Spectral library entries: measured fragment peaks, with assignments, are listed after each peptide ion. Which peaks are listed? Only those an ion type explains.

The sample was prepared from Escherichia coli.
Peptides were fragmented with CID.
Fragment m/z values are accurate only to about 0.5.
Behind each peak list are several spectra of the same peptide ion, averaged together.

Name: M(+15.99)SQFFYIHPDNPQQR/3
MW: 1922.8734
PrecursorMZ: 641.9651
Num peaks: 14
363.20 8 b(3)
427.70 8 y(7)++
496.30 21 y(8)++
510.20 7 b(4)
528.20 12 y(4)
708.00 65 y(11)++
757.50 4 y(6)
781.60 100 y(12)++
845.70 39 y(13)++
854.40 43 y(7)
855.40 22 y(7) iso1
889.00 15 y(14)++
933.40 3 b(7)
991.40 6 y(8)
Chance of being right: 0.99

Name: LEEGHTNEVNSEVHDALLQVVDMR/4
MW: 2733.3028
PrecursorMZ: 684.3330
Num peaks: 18
306.20 15 y(2)
421.20 7 y(3)
505.30 2 b(9)++
520.20 31 y(4)
521.30 7 y(4) iso1
619.40 24 y(5)
620.40 9 y(5) iso1
706.20 15 b(19)+++
739.20 36 b(20)+++
747.40 13 y(6)
748.40 5 y(6) iso1
860.50 2 y(7)
863.60 9 y(15)++
881.50 14 b(16)++
938.00 100 b(17)++
994.70 23 b(18)++
1058.70 38 b(19)++
1108.30 8 b(20)++
Chance of being right: 0.99

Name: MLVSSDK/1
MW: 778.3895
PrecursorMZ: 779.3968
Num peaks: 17
245.10 12 b(2) or y(2)-NH3
262.20 10 y(2)
344.20 23 b(3)
349.20 31 y(3)
350.30 6 y(3) iso1
418.20 20 y(4)-H2O
419.20 8 y(4)-H2O iso1
431.30 11 b(4)
436.20 100 y(4)
437.30 20 y(4) iso1
517.20 13 y(5)-H2O
535.20 73 y(5)
536.30 19 y(5) iso1
633.20 28 b(6)
634.20 9 b(6) iso1
648.40 10 y(6)
649.40 4 y(6) iso1
Chance of being right: 0.99

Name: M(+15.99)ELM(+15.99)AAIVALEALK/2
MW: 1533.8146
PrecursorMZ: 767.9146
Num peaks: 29
277.20 10 b(2)
390.20 31 b(3)
460.30 15 y(4)
500.20 39 y(10)++
537.10 20 b(4)
555.40 12 y(5)-H2O
573.40 24 y(5)
608.40 14 b(5)
629.90 19 y(12)++
644.40 65 y(6)
645.40 17 y(6) iso1
679.30 19 b(6)
743.50 98 y(7)
744.50 23 y(7) iso1
792.30 35 b(7)
856.60 88 y(8)
857.60 31 y(8) iso1
891.50 25 b(8)
892.50 13 b(8) iso1
927.60 82 y(9)
928.60 38 y(9) iso1
962.50 16 b(9)
998.60 100 y(10)
999.60 43 y(10) iso1
1075.50 11 b(10)
1145.50 92 y(11)
1146.50 45 y(11) iso1
1258.70 35 y(12)
1259.60 23 y(12) iso1
Chance of being right: 0.99

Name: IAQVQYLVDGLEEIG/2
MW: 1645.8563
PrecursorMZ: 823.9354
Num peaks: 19
540.20 10 b(5)
617.20 10 y(6)
703.20 30 b(6)
704.30 12 b(6) iso1
732.10 87 y(7)
733.20 12 y(7) iso1
798.30 10 b(7)-H2O
799.20 20 b(7)-NH3
800.20 5 b(7)-NH3 iso1
915.30 100 b(8)
916.40 29 b(8) iso1
944.20 27 y(9)
1030.50 17 b(9)
1107.40 23 y(10)
1108.40 6 y(10) iso1
1200.40 31 b(11)
1201.40 9 b(11) iso1
1458.60 58 b(13)
1459.60 25 b(13) iso1
Chance of being right: 0.99